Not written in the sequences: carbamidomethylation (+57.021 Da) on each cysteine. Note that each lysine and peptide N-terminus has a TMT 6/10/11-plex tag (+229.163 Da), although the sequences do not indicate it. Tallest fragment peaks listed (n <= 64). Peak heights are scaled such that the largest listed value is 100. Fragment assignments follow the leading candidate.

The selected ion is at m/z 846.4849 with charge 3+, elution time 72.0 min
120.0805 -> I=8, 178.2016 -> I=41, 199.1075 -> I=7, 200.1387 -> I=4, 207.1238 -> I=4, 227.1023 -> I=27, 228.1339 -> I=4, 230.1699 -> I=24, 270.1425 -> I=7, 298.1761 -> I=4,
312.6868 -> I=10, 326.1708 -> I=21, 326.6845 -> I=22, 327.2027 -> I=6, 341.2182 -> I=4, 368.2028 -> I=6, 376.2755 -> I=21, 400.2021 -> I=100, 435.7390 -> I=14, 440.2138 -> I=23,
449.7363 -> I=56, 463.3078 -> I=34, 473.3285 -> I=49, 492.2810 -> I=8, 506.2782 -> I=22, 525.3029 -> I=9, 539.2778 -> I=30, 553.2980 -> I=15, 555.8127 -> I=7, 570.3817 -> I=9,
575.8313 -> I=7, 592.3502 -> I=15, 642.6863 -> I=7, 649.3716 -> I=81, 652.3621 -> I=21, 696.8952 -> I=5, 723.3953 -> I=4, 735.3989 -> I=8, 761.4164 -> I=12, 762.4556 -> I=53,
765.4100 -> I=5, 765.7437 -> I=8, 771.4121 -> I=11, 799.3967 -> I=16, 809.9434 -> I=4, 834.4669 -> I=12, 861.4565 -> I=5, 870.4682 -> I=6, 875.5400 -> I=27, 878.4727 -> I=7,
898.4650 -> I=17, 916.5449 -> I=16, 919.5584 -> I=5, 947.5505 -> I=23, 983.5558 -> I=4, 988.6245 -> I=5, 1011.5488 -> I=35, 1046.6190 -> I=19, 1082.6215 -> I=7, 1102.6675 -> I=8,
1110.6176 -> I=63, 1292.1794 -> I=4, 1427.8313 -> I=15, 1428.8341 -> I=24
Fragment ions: y1 +K 376.2755, y2 +S 463.3078, y3 +E 592.3502, y4 +G 649.3716, y5 +L 762.4556, y6 +L 875.5400, y7 +L 988.6245, y8 +N 1102.6675, y11 +PEV 1427.8313, b3 +GHD 539.2778, b3(2+) 270.1425, b4 +I 652.3621, b4(2+) 326.6845, b5 +M(+15.99) 799.3967, b5(2+) 400.2021, b6 +V 898.4650, b6(2+) 449.7363, b7 +L 1011.5488, b7(2+) 506.2782, b8 +V 1110.6176, b8(2+) 555.8127, b5-CH4SO 735.3989, b6-CH4SO 834.4669, b7-CH4SO 947.5505, b8-CH4SO 1046.6190, a6 870.4682, a7 983.5558, a8 1082.6215, int. PE-CO 199.1075, int. NL-CO 200.1387, int. PE 227.1023, int. NL 228.1339, int. VPE 326.1708, int. VNL 327.2027, int. NLL 341.2182, int. PEVN 440.2138, int. PEVNL 553.2980, intact tag 230.1699, y11 M+1 1428.8341
Match: GHDIM(+15.99)VLVPEVNLLLGESK
Conf.: very high
PTMs: oxidation on M5 | Error: -0.5 ppm | Share of listed intensity explained: 77% | Backbone bonds with an ion: 14 of 18 | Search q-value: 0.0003 | Precursor neutral mass: 2536.433 Da | Residues the ladder does not order: G1-D3, P9-V11

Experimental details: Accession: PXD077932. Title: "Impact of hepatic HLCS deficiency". The sample under study is from Mus musculus. Digest: trypsin. How were the spectra acquired? On Orbitrap Fusion Lumos, using HCD.